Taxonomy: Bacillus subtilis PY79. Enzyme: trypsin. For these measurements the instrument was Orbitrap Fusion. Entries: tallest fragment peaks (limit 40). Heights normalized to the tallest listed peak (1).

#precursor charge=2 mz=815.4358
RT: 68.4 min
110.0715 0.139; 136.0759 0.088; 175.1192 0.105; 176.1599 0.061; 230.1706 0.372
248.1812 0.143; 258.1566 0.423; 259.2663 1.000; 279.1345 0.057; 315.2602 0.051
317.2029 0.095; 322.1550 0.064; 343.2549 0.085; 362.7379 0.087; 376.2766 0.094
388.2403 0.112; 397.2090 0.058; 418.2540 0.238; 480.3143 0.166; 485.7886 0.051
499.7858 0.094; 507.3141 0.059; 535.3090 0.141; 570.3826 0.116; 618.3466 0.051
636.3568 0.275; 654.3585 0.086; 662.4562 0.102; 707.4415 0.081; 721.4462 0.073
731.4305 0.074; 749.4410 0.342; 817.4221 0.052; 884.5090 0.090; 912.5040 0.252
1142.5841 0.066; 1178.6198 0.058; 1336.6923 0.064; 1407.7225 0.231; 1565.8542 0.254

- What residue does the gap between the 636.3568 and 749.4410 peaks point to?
  Taking the difference yields 113.0842, in agreement with leucine or isoleucine (L/I), residue mass 113.0841.

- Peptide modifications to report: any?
  Yes, the following: a TMT 6/10/11-plex tag on the N-terminus and oxidation on M11.

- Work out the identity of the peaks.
  y2-64 258.1566, cleaved tag 230.1706, b5 749.4410, b4 636.3568, b6 912.5040, b3 535.3090, b2 388.2403, y1 175.1192, b1 317.2029, a6 884.5090, Imm-Y 136.0759, y6-64 654.3585, b5-18 731.4305, a5 721.4462, y2 322.1550, a3 507.3141, y10-64 1178.6198, int(PAID) 397.2090, y7-64 817.4221, b4-18 618.3466

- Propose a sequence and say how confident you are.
  [TMT6plex]-SAFTLYPAIDM[Oxidation]R
Assignment confidence: 0.90
Alternative assignments: none

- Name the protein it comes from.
  1-(5-phosphoribosyl)-5-[(5-phosphoribosylamino)methylideneamino] imidazole-4-carboxamide isomerase (hisA, O35006), residues 2 to 13.